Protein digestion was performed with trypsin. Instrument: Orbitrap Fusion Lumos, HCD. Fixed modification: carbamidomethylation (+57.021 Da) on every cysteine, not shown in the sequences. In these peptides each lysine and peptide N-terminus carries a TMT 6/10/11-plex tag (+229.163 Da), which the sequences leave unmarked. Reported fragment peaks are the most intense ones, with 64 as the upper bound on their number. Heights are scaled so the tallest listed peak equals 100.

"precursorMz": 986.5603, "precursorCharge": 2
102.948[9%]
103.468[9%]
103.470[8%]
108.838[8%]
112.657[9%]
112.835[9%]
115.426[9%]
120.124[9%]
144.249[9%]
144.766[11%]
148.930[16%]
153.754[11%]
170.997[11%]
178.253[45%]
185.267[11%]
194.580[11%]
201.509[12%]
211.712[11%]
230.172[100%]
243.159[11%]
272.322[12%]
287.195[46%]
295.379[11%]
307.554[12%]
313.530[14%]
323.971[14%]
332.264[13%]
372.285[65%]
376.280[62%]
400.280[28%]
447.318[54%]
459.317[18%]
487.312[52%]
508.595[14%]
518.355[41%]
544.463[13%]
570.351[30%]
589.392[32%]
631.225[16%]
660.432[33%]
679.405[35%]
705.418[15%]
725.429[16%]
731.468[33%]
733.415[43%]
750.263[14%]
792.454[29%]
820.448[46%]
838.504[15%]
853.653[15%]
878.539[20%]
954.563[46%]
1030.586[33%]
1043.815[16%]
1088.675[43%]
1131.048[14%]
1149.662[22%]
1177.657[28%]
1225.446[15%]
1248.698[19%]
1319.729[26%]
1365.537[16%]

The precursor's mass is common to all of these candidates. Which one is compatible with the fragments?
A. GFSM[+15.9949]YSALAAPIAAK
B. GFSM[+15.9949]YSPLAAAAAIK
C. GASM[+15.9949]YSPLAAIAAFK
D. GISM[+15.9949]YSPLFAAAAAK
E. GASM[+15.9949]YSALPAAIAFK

GISM[+15.9949]YSPLFAAAAAK (D). Matches among the b and y ions: 4 for A, 2 for B, 2 for C, 11 for D and 2 for E.

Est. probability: 0.99
Peak identities: whole tag (230.172), b1 (287.195), a2 (372.285), y1 (376.280), b2 (400.280), y2 (447.318), a3 (459.317), b3 (487.312), y3 (518.355), b4-64 (570.351), y4 (589.392), y5 (660.432), y6 (731.468), b5-64 (733.415), b6-64 (820.448), y7 (878.539), parent-64^2 (954.563), b8-64 (1030.586), y9 (1088.675), b9-64 (1177.657), b10-64 (1248.698), b11-64 (1319.729)